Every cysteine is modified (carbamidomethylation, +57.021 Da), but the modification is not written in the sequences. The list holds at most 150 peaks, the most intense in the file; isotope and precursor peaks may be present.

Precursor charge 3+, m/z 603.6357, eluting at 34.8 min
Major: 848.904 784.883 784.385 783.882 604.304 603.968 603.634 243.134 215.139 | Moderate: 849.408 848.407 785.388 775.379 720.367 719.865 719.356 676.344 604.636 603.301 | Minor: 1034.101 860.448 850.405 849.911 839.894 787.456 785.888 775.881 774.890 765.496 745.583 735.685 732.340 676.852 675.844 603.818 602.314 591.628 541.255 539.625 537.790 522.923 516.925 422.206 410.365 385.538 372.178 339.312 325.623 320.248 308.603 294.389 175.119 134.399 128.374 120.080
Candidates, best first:
1. LEESFETLKEHYQR 0.99
Modified residues: none
Monoisotopic mass: 1807.8741 Da
Matched intensity: 84%
Backbone bonds with an ion: 8 of 13
Protein: Transmembrane and coiled-coil domains protein 1 (TMCC1, O94876)
Organism: Homo sapiens
Observed mass: 1807.885 Da
Stretches of unproven order: F5-E6, T7-L8, E10-Q13
Ions assigned: y12^2+ isotope (784.39), y12^2+ (783.88), p^3+ isotope (603.97), p^3+ (603.63), a2 (215.14), b2 (243.13), y13^2+ isotope (848.90), y12^2+ 2nd isotope (784.88), p^3+ 2nd isotope (604.30), y13^2+ (848.41), y11^2+ (719.36), y12^2+ 3rd isotope (785.39), y13^2+ 2nd isotope (849.41), p^3+ 3rd isotope (604.64), y12-NH3^2+ (775.38), y10^2+ (675.84), y12-H2O^2+ (774.89), y5 (732.34), y13-NH3^2+ (839.89), y6 (860.45), y12-NH3^2+ isotope (775.88), y8^2+ (537.79), y13^2+ 3rd isotope (849.91), b3 (372.18), y6-NH3^2+ (422.21), y12^3+ (522.92), y1 (175.12), imm F (120.08)

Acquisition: Material from Homo sapiens was analysed. The peptides result from digestion with trypsin. The technique used to fragment the peptides was HCD.